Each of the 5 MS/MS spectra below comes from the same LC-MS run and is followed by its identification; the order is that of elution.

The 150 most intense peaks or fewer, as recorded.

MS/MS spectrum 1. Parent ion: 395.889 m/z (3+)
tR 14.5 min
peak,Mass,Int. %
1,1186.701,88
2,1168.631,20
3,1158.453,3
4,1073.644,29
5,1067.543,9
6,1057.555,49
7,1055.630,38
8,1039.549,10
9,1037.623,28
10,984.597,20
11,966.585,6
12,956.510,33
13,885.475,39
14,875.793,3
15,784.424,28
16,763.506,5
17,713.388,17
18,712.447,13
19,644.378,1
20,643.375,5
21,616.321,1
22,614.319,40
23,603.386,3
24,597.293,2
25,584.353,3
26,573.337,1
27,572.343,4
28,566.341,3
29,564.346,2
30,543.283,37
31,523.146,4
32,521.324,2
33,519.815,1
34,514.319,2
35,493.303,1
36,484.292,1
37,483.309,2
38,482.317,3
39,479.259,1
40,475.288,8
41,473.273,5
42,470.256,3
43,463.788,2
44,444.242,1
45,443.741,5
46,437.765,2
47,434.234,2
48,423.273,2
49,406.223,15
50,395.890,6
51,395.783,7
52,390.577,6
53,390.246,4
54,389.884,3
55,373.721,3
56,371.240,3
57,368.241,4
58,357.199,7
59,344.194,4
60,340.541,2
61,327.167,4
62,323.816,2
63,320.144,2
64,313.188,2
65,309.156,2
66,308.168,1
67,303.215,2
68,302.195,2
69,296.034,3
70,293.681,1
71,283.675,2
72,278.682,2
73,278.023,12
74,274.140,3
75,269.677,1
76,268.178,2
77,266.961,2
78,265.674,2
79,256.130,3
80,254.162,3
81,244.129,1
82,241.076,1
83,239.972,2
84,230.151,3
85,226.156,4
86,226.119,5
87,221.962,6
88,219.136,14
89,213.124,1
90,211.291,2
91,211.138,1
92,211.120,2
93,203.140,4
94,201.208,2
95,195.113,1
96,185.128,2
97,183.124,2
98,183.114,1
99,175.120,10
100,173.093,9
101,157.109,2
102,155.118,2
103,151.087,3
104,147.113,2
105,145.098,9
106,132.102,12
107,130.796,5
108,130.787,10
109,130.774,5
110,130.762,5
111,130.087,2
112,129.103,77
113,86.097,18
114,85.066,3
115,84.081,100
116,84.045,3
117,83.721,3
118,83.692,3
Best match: KTATAVAHCKR
Match probability: 99%
Annotated peaks: 84.08 (immonium K-NH3) | 1057.56 (y10) | 614.32 (y5) | 885.48 (y8) | 543.28 (y4) | 956.51 (y9) | 784.42 (y7) | 713.39 (y6) | 406.22 (y3) | 1039.55 (y10-H2O) | 175.12 (y1) | 357.20 (y6++) | 395.89 (prec+++) | 226.12 (internal ATA-H2O) | 643.38 (b7) | 473.27 (b5) | 572.34 (b6) | 389.88 (prec-H2O+++) | 256.13 (internal TAT-H2O) | 230.15 (b2) | 274.14 (internal TAT) | 157.11 (y1-H2O) | 434.23 (y8-H2O++) | 597.29 (y5-NH3) | 303.22 (y2) | 313.19 (b7-H2O++) | 213.12 (b2-NH3) | 244.13 (internal ATA) | 644.38 (b7 M+1)
Likely interfering peptide: RPKTTKSGKAL, 3+, precursor 396.25. Ions: 132.10 (y1) | 203.14 (y2) | 254.16 (b2) | 475.29 (y5) | 584.35 (b5) | 603.39 (y6) | 712.45 (b6) | 984.60 (b9) | 1055.63 (b10)

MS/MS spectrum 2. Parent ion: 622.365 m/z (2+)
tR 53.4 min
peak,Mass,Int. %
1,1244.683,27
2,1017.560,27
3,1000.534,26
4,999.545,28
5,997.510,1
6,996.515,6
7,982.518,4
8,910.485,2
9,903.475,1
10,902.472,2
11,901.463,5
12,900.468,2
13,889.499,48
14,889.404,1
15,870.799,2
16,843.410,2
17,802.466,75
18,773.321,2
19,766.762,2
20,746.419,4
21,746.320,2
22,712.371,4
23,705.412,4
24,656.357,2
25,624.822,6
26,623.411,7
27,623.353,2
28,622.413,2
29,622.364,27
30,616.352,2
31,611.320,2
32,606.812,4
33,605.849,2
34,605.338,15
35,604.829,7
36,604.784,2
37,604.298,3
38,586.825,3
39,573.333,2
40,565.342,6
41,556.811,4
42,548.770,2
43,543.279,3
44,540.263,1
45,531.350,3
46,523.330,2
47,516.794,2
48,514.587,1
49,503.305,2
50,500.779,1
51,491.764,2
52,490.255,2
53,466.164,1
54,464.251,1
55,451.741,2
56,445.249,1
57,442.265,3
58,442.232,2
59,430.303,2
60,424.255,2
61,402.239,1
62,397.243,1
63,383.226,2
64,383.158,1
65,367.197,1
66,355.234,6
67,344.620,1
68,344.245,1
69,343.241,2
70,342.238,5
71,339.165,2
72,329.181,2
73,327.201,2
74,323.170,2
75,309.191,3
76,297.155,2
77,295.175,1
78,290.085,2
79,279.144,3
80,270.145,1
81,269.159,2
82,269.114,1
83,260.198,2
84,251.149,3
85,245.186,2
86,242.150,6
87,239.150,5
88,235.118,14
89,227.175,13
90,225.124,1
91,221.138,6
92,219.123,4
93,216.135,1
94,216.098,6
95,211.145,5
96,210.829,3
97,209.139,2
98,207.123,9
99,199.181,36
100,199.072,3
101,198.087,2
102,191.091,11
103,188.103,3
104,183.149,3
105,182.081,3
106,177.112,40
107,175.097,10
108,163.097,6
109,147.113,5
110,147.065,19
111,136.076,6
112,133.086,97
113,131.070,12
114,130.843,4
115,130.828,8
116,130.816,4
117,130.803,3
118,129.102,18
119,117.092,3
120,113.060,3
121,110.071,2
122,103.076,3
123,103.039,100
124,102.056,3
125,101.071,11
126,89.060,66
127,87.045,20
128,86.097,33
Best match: IIQSPSSTGLLK
Match probability: 99%
Annotated peaks: 802.47 (y8) | 889.50 (y9) | 199.18 (a2) | 86.10 (immonium L/I) | 999.55 (y10-H2O) | 1017.56 (y10) | 622.36 (prec++) | 1000.53 (y10-NH3) | 129.10 (y1-H2O) | 227.18 (b2) | 101.07 (immonium Q) | 355.23 (b3) | 147.11 (y1) | 705.41 (y7) | 442.27 (b4) | 543.28 (internal PSSTGL) | 531.35 (y5) | 329.18 (internal IQS) | 430.30 (y4) | 424.26 (b4-H2O) | 260.20 (y2) | 445.25 (y9++)

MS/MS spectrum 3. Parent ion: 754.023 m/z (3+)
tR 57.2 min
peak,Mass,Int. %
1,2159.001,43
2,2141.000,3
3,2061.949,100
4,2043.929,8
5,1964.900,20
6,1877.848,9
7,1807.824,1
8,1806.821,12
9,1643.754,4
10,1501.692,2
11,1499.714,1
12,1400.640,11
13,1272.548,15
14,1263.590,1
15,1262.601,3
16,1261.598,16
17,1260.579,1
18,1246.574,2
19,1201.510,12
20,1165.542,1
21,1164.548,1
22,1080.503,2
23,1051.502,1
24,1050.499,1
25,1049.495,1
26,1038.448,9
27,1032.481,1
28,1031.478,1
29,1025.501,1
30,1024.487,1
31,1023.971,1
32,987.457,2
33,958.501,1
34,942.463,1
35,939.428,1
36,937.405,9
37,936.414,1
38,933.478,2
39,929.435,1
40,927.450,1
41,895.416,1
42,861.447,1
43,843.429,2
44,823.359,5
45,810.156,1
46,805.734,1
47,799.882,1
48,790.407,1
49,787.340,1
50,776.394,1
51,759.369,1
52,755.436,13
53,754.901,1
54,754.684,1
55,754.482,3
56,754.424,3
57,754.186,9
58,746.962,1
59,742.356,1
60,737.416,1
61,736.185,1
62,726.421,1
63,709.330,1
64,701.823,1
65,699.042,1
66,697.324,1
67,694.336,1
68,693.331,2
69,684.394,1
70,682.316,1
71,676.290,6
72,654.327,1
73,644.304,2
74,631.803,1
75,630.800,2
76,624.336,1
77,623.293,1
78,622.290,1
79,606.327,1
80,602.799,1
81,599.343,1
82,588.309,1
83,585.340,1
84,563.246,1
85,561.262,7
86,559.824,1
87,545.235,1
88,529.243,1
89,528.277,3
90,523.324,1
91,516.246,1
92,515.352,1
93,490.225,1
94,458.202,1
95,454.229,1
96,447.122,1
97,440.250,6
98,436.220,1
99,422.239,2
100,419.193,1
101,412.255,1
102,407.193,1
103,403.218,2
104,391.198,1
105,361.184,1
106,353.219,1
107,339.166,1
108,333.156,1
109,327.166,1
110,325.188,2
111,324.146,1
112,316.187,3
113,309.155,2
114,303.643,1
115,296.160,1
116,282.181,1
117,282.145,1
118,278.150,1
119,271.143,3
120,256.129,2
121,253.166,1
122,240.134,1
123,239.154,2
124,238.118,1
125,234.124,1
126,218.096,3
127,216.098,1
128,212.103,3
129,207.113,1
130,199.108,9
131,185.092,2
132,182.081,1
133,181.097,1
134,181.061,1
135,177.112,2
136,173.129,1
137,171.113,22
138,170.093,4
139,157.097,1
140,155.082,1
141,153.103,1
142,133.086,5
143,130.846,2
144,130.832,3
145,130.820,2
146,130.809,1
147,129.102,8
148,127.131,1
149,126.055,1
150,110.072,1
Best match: TPPSAYGSVKAYTNFDAERDA
Match probability: 99%
Annotated peaks: 2061.95 (y19) | 2159.00 (y20) | 171.11 (a2) | 1964.90 (y18) | 1272.55 (y11) | 1201.51 (y10) | 1806.82 (y16) | 1400.64 (y12) | 1038.45 (y9) | 199.11 (b2) | 937.41 (y8) | 1877.85 (y17) | 2043.93 (y19-H2O) | 561.26 (y5) | 676.29 (y6) | 823.36 (y7) | 1643.75 (y15) | 2141.00 (y20-H2O) | 256.13 (internal PSA) | 185.09 (internal PS) | 1807.82 (y16 M+1) | 238.12 (internal PSA-H2O) | 939.43 (y17++) | 1031.48 (y19++) | 296.16 (b3) | 490.23 (y4) | 157.10 (internal PS-CO) | 454.23 (b5) | 419.19 (internal PSAY) | 1499.71 (y13) | 563.25 (internal PSAYGS) | 361.18 (y3) | 282.15 (internal PPS) | 516.25 (internal PPSAY) | 602.80 (b12-H2O++) | 181.10 (y3++) | 278.15 (b3-H2O) | 436.22 (b5-H2O) | 407.19 (internal YGSV) | 216.10 (internal TN)

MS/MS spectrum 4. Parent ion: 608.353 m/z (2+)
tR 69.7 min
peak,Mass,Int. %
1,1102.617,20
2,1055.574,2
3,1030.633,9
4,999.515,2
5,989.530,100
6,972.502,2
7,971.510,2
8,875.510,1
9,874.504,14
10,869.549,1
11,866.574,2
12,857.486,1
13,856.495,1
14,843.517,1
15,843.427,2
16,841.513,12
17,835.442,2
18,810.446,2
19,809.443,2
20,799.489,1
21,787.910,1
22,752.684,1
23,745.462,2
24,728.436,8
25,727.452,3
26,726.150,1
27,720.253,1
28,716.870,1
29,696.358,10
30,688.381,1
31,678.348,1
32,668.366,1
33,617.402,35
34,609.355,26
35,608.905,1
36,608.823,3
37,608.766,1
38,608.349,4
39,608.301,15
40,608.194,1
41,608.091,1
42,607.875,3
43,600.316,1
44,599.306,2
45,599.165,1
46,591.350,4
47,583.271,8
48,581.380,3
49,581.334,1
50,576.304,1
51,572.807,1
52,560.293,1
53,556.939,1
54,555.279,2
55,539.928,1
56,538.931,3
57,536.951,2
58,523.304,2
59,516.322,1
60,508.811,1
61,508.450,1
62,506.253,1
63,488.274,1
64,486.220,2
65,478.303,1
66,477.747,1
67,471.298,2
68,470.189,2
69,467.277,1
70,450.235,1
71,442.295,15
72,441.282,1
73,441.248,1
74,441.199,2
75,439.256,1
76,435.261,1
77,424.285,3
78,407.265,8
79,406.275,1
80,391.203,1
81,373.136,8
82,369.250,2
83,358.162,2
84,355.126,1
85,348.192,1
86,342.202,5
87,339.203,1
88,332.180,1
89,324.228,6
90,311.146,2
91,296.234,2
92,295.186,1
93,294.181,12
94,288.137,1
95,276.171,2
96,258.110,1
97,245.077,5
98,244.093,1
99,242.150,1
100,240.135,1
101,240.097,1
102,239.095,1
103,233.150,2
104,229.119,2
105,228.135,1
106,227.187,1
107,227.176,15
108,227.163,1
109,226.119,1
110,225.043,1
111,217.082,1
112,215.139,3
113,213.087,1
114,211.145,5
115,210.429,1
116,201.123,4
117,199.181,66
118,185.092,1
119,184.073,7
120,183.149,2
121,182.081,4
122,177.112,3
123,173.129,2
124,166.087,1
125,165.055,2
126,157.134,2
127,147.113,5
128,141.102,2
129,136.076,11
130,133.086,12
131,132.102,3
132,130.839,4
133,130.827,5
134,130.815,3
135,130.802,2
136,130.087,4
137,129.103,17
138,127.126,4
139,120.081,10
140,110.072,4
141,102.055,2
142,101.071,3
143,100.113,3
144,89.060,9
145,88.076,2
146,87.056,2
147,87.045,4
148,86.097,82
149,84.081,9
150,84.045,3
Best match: IIDEQPLIFK
Match probability: 99%
Annotated peaks: 989.53 (y8) | 86.10 (immonium L/I) | 199.18 (a2) | 617.40 (y5) | 1102.62 (y9) | 129.10 (y1-H2O) | 227.18 (b2) | 874.50 (y7) | 294.18 (y2) | 120.08 (immonium F) | 696.36 (b6) | 84.08 (immonium K-NH3) | 407.27 (y3) | 373.14 (internal DEQ) | 728.44 (y6-NH3) | 324.23 (internal PLI) | 147.11 (y1) | 342.20 (b3) | 211.15 (internal PL) | 245.08 (internal DE) | 201.12 (internal ID-CO) | 130.09 (y1-NH3) | 84.05 (immonium E-H2O) | 101.07 (immonium Q) | 470.19 (internal DEQP) | 745.46 (y6) | 599.31 (b5) | 102.06 (immonium E) | 183.15 (internal PL-CO) | 471.30 (internal PLIF) | 972.50 (y8-NH3) | 358.16 (internal IDE) | 809.44 (b7) | 229.12 (internal ID) | 486.22 (internal IDEQ) | 810.45 (b7 M+1) | 276.17 (y2-H2O) | 668.37 (a6) | 217.08 (internal DE-CO) | 856.50 (y7-H2O) | 355.13 (internal DEQ-H2O) | 258.11 (internal EQ) | 678.35 (b6-H2O) | 857.49 (y7-NH3) | 339.20 (internal QPL) | 226.12 (internal QP) | 240.10 (internal EQ-H2O) | 295.19 (y2 M+1) | 875.51 (y7 M+1)

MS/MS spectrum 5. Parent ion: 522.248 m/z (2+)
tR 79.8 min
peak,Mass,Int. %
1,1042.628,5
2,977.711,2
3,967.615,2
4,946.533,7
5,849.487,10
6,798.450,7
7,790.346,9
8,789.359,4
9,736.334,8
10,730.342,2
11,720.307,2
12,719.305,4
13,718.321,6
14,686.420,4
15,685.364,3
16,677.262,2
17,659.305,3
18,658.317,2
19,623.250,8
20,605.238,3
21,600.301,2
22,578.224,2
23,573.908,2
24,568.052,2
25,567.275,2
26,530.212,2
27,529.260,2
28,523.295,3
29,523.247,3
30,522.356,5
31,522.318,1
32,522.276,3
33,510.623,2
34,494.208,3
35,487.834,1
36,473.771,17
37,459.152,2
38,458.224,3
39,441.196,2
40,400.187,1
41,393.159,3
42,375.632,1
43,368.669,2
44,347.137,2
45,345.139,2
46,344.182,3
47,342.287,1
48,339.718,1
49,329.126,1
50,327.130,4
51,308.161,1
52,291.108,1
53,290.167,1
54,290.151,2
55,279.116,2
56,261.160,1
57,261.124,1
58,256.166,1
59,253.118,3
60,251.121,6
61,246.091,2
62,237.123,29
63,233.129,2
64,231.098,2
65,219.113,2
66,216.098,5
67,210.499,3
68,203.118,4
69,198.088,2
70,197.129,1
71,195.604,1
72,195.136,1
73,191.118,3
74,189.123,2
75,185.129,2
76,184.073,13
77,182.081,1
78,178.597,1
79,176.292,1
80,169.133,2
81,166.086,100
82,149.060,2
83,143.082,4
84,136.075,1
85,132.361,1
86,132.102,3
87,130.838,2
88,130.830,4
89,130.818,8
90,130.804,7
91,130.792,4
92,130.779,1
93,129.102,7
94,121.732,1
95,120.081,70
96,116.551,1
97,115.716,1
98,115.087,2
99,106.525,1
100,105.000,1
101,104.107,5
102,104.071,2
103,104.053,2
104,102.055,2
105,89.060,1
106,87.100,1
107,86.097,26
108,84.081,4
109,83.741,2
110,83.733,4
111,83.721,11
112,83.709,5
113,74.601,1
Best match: FMNTELAAF
Match probability: 99%
Annotated peaks: 166.09 (y1) | 120.08 (immonium F) | 237.12 (y2) | 86.10 (immonium L/I) | 790.35 (b7-NH3) | 623.25 (b5) | 736.33 (b6) | 251.12 (a2) | 718.32 (b6-H2O) | 216.10 (internal NT) | 719.31 (b6-NH3) | 143.08 (internal AA) | 327.13 (internal NTE-H2O) | 789.36 (b7-H2O) | 393.16 (b3) | 458.22 (internal NTEL) | 605.24 (b5-H2O) | 344.18 (internal TEL) | 494.21 (b4) | 345.14 (internal NTE) | 104.05 (immonium M) | 347.14 (internal MNT) | 231.10 (internal TE) | 115.09 (internal AA-CO) | 246.09 (internal MN) | 279.12 (b2) | 198.09 (internal NT-H2O) | 720.31 (b6-NH3 M+1) | 219.11 (y2-H2O) | 185.13 (internal LA) | 290.15 (y3-H2O) | 102.06 (immonium E) | 308.16 (y3) | 329.13 (internal MNT-H2O) | 256.17 (internal LAA) | 87.10 (immonium L/I M+1)

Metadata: Material from Homo sapiens was analysed. Protease: none. Which instrument? orbitrap.